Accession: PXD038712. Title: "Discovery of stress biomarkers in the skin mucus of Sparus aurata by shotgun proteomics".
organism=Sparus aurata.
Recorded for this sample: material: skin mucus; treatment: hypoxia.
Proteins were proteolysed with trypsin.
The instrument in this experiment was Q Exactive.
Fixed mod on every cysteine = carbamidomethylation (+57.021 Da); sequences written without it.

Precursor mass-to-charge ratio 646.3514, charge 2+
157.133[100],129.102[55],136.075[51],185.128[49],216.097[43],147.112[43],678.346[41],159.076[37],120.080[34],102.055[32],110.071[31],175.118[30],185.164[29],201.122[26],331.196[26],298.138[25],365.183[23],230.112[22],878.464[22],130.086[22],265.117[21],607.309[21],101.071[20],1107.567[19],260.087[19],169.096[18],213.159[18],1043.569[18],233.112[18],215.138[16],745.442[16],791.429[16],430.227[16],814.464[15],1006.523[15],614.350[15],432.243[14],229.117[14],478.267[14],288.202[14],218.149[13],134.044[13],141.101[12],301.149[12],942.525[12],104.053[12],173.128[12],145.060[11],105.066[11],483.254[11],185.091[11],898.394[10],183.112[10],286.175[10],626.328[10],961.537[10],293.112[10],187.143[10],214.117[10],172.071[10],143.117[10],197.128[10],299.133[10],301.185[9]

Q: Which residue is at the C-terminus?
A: Residue: lysine (K).

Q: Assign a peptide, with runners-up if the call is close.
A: AITGASLAEIM[Oxidation]AK (confidence 0.99)

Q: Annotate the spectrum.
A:
157.133: a2
129.102: y1-H2O
185.128: b2
216.097: internal GAS
147.112: y1
678.346: y6
102.055: immonium E
201.122: y2-NH3
365.183: y3
230.112: internal TGA
878.464: y8
130.086: y1-NH3
607.309: y5
1107.567: y11
1043.569: y11-CH4SO
791.429: y7
814.464: y8-CH4SO
1006.523: y10
614.350: b7
478.267: y4
218.149: y2
942.525: y10-CH4SO
104.053: immonium M
483.254: b6-H2O
286.175: b3
301.185: y3-CH4SO

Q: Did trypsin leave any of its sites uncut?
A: None present.

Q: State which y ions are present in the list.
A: y1, y2, y3, y4, y5, y6, y7, y8, y10 and y11.

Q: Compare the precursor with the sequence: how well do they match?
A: m/z (calc) = 646.3499; error = +2.3 ppm.